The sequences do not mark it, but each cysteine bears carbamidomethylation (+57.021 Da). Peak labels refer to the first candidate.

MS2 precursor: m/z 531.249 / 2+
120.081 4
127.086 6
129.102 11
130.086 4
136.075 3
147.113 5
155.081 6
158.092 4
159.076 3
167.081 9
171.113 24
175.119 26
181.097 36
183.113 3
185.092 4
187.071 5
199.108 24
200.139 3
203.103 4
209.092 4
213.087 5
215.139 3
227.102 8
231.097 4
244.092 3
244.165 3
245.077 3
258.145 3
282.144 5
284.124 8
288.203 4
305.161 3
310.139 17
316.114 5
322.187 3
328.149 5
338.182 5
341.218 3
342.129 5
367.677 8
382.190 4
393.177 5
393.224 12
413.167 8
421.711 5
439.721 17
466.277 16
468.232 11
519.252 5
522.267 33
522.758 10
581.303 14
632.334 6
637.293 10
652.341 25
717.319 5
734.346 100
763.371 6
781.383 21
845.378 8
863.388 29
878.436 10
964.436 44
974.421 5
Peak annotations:
immonium F: 120.08
y(1)-NH3: 158.09
a(2): 171.11
y(1): 175.12
b(2)-H2O: 181.10
internal PD-CO: 185.09
b(2): 199.11
internal TE-CO: 203.10
internal EP-H2O: 209.09
internal PD: 213.09
internal EP: 227.10
internal TE: 231.10
internal DE: 245.08
y(2)-NH3: 305.16
b(3)-H2O: 310.14
internal DEA: 316.11
y(2): 322.19
b(3): 328.15
internal EPD: 342.13
y(6)^2: 367.68
y(3): 393.22
internal PDEA: 413.17
y(4): 522.27
y(5): 637.29
y(6)-NH3: 717.32
y(6): 734.35
y(7)-H2O: 845.38
y(7): 863.39
y(8): 964.44
Match: PTEPDEAFR [confident]
Modifications: none
Elemental formula: C46H68N12O17
Calculated monoisotopic mass: 1060.4825 Da
Explained intensity: 64%
Cleavages seen: 8 of 8
Order taken from the database: none

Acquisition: This sample is of Homo sapiens origin. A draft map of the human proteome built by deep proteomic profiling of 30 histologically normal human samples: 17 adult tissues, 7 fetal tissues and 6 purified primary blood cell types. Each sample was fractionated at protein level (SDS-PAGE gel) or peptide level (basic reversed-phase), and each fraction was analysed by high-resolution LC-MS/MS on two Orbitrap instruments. Conditions of this sample: clinical group: histologically normal; time: adult; material: gallbladder; extract: basic reversed-phase peptide fractionation; method: basic reversed-phase fractionation, LTQ Orbitrap Elite; fraction: 14. Fragmentation | HCD.